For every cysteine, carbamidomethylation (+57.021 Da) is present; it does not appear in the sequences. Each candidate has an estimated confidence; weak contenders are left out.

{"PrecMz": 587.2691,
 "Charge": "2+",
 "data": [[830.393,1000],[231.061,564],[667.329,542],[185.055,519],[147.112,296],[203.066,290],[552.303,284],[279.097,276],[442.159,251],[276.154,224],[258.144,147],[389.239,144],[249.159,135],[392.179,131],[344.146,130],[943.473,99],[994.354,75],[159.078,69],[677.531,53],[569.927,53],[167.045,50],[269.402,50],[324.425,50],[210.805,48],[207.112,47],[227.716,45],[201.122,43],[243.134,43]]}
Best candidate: DDLYDYLEK 99%
PTMs: none; Elemental formula: C53H76N10O20; Precursor mass error: -0.1 ppm; Backbone bonds with an ion: 7 of 8; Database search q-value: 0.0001; Protein match: Nuclear anchorage protein 1 (anc-1, Q9N4M4); Protein positions: 8210-8218; Protein's organism: Caenorhabditis elegans; Precursor neutral mass: 1172.524 Da; Residues whose order the peaks leave open: none
Annotated peaks:
- 147.112: y1
- 203.066: a2
- 231.061: b2
- 243.134: internal LE
- 258.144: y2-H2O
- 276.154: y2
- 279.097: internal YD
- 344.146: b3
- 389.239: y3
- 392.179: internal DLY
- 442.159: internal YDY
- 552.303: y4
- 667.329: y5
- 830.393: y6
- 943.473: y7

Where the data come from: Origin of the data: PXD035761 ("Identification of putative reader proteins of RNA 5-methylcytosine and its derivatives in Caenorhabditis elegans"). In terms of species, the sample is from Caenorhabditis elegans. Experimental condition: material: whole worm lysate, RNA bait pulldown; time: gravid adult; medium: NGM plates with E. coli HB101. Proteins were subjected to digestion with trypsin. The peptides were measured on Q Exactive. Note that fragments of known charge are reported as if singly charged.